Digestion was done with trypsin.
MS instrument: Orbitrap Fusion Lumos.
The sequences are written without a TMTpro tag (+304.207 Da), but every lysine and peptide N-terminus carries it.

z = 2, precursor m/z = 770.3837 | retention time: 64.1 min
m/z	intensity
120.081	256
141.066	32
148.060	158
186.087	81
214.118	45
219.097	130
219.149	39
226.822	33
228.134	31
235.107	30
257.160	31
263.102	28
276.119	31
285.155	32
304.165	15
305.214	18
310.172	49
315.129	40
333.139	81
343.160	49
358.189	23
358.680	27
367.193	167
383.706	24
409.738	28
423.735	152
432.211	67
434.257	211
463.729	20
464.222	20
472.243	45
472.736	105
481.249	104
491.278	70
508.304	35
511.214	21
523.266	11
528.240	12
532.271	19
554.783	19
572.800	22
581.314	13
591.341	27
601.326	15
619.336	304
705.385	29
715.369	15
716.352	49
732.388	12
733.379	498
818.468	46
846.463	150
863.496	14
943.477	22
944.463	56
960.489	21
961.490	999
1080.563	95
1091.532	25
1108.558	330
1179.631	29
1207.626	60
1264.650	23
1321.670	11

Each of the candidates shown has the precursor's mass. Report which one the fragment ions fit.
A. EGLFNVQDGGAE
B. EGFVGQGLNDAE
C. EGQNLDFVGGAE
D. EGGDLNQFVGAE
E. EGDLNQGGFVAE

C
Matched b and y ions per candidate: 9 for A, 5 for B, 15 for C, 7 for D and 6 for E.

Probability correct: 99%
Marked peaks: immonium F (120.081) | y1 (148.060) | internal GQ (186.087) | internal VGG (214.118) | y2 (219.097) | internal NL (228.134) | internal DF-CO (235.107) | internal DF (263.102) | y3 (276.119) | internal VGGA (285.155) | internal FVG (304.165) | cleaved tag (305.214) | y4-H2O (315.129) | y4 (333.139) | internal NLD (343.160) | y5 (432.211) | b1 (434.257) | b2 (491.278) | a3 (591.341) | b3-H2O (601.326) | b3 (619.336) | a4 (705.385) | b4-H2O (715.369) | b4-NH3 (716.352) | b4 (733.379) | a5 (818.468) | b5 (846.463) | b6-H2O (943.477) | b6-NH3 (944.463) | b6 (961.490) | a7 (1080.563) | b7-NH3 (1091.532) | b7 (1108.558) | a8 (1179.631) | b8 (1207.626) | b9 (1264.650) | b10 (1321.670)